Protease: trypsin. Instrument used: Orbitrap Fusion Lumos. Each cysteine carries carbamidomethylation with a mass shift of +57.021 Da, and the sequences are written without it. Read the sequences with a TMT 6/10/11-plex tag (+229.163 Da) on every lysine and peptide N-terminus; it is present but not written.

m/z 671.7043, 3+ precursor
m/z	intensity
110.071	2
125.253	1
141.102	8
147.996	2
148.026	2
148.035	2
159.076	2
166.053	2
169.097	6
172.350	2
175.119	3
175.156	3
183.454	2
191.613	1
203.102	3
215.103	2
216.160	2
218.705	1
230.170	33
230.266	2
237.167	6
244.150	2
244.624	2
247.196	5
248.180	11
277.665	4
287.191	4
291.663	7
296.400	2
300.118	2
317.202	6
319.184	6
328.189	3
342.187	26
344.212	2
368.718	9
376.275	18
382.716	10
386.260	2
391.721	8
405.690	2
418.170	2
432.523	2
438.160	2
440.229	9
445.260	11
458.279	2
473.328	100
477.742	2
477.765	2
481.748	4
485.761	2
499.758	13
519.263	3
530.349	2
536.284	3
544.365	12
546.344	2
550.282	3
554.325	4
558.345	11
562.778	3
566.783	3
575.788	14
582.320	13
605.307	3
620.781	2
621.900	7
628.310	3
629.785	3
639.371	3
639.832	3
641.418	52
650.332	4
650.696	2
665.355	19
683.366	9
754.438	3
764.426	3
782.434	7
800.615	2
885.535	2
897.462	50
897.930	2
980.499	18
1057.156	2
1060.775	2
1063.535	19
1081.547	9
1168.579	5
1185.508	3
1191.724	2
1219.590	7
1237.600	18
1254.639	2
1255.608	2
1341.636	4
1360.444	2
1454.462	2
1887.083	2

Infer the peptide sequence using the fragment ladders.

The neutral mass calculated from the precursor m/z 671.7043 and charge 3+ is 2012.091 Da.

y series read C-terminus first; origin at water plus a proton (19.018):
y1 376.275: +357.257 = K(+229.16)
y2 473.328: +97.053 = P
y3 544.365: +71.037 = A
y4 641.418: +97.053 = P
Delta (MH+ - last y): 1371.68 = residues left unassigned

Starting from a proton (1.007), the b series reads from the N-terminus:
b1 317.202: +316.195 = S with the terminal +229.16
b2 445.260: +128.058 = Q
b3 582.320: +137.060 = H
b4 683.366: +101.046 = T
b5 782.434: +99.068 = V
b6 897.462: +115.028 = D

Joining the ladders at b 897.462 and y 641.418: 475.23 = residues left unassigned

The steps fix SQHTVD[475.23]PAPK, where a mass stands for residues that they leave open.

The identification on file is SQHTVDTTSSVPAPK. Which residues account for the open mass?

475.23: TTSSV, 475.228 by calculation
The peptide's calculated mass is 2012.094 Da.

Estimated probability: 0.99
Peak identities:
y2: 473.328
y4: 641.418
b6: 897.462
whole tag: 230.170
b4^2: 342.187
b4-18: 665.355
b7-18: 980.499
y1: 376.275
b3: 582.320
b7^2: 499.758
y3: 544.365
b2: 445.260
b5-18^2: 382.716
b6-18^2: 440.229
b4: 683.366
b8-18: 1081.547
int. PA-28: 141.102
b5^2: 391.721
b3^2: 291.663
b5: 782.434
y2^2: 237.167
int. PA: 169.097
b1: 317.202
b9-18: 1168.579
a3: 554.325
b10-18^2: 628.310
a5: 754.438
b8^2: 550.282
b5-18: 764.426
int. TT: 203.102
b10-18: 1255.608
imm H: 110.071
int. VD: 215.103